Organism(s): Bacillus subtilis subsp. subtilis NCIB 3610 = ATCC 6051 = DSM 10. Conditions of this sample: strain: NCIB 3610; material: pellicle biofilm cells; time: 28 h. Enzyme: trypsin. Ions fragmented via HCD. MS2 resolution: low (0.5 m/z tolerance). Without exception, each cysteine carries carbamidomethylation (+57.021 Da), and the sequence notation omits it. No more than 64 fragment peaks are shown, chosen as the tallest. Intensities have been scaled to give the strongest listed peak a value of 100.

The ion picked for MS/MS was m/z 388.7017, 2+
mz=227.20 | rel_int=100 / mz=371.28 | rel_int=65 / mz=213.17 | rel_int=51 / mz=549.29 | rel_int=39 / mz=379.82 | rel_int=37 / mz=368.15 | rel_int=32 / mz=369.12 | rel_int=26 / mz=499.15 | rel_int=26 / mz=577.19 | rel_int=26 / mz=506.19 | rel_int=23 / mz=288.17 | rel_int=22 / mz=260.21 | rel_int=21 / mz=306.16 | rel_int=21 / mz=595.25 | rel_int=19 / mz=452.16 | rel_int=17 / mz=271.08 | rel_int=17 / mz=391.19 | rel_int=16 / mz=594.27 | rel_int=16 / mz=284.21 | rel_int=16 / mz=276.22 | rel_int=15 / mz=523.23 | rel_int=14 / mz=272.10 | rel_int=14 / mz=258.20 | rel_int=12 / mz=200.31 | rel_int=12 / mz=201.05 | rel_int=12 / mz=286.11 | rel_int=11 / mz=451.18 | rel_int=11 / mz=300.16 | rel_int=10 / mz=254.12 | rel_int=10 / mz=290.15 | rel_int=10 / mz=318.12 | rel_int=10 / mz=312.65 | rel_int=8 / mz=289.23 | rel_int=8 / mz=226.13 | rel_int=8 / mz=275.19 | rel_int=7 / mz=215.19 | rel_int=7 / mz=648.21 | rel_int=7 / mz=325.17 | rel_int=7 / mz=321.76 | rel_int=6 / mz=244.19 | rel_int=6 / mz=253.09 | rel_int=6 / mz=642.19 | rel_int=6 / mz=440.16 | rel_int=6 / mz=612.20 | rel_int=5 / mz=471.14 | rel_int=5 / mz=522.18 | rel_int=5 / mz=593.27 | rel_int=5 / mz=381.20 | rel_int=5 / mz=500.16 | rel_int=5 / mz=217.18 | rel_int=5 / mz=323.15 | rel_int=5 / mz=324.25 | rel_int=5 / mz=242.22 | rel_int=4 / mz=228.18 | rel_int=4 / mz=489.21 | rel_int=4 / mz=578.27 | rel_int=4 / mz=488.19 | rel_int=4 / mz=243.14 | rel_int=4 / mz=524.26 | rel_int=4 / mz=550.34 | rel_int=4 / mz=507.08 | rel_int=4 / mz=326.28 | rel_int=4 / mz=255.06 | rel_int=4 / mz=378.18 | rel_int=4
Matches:
  QAADMIK (99%)
Modified residues: none
Formula: C32H57N9O11S
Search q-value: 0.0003
Protein's organism: Bacillus subtilis
Precursor neutral mass: 775.389 Da
Fragment assignments: 242.22 is y2-H2O, 253.09 is b3-H2O, 254.12 is b3-NH3 or y4 2+, 260.21 is y2, 271.08 is b3, 368.15 is b4-H2O, 379.82 is p-H2O 2+, 391.19 is y3, 488.19 is y4-H2O, 499.15 is b5-H2O, 506.19 is y4, 507.08 is y4 iso1, 577.19 is y5, 578.27 is y5 iso1, 612.20 is b6-H2O, 648.21 is y6